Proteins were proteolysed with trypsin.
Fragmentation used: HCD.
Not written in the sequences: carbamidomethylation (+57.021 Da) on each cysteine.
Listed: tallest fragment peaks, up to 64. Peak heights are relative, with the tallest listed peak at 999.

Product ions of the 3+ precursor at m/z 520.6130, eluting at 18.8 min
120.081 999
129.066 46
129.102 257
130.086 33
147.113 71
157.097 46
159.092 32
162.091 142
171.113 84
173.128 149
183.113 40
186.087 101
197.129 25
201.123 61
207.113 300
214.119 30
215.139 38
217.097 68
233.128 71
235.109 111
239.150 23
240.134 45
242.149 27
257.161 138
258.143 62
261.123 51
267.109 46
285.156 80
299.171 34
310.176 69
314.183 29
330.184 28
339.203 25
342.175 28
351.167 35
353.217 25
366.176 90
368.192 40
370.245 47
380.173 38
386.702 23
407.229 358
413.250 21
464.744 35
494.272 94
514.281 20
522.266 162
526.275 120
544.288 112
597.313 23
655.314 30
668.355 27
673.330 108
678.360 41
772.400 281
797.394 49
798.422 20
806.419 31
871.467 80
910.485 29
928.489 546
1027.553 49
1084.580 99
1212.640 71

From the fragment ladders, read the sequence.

With a charge of 3+, the precursor at m/z 520.6130 amounts to 1558.817 Da as a neutral molecule.

The y series is read from the C-terminus and starts from water plus a proton (19.018):
y1 147.113: +128.095 = K
y2 310.176: +163.063 = Y
y3 407.229: +97.053 = P
y4 544.288: +137.059 = H
y5 673.330: +129.042 = E
y6 772.400: +99.070 = V
y7 871.467: +99.067 = V
y8 928.489: +57.022 = G
y9 1027.553: +99.064 = V
y10 1084.580: +57.027 = G
y 1212.640: +128.060 = perhaps Q, or A + G (order unknown)
Step from the final y ion to the whole peptide (MH+): 347.18 = a gap, not read here

Sequence with mass gaps: [347.18][128.060]GVGVVEHPYK.

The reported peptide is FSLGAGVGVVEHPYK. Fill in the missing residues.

Gap 347.18 -> FSL (347.185)
Gap 128.060 -> GA (128.059)
The whole peptide comes to 1558.814 Da, against 1558.817 measured.

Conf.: 99%
Matched peaks:
mz,ion
120.081,Imm-F
928.489,y8
407.229,y3
207.113,a2
772.400,y6
129.102,y1-H2O
173.128,internal-SL-CO
526.275,y4-H2O
544.288,y4
235.109,b2
673.330,y5
186.087,internal-GAG
1084.580,y10
366.176,internal-VEH
171.113,internal-LG
871.467,y7
285.156,internal-GAGV
147.113,y1
1212.640,y12
233.128,internal-PY-CO
310.176,y2
217.097,b2-H2O
258.143,internal-SLG
201.123,internal-SL
261.123,internal-PY
1027.553,y9
267.109,internal-EH
157.097,internal-GV
129.066,internal-GA
240.134,internal-SLG-H2O
183.113,internal-SL-H2O
464.744,y8++
299.171,internal-LGAG
130.086,y1-NH3
655.314,y5-H2O
214.119,internal-GVG
910.485,y8-H2O
330.184,b3-H2O
242.149,internal-LGA
386.702,y6++
514.281,y9++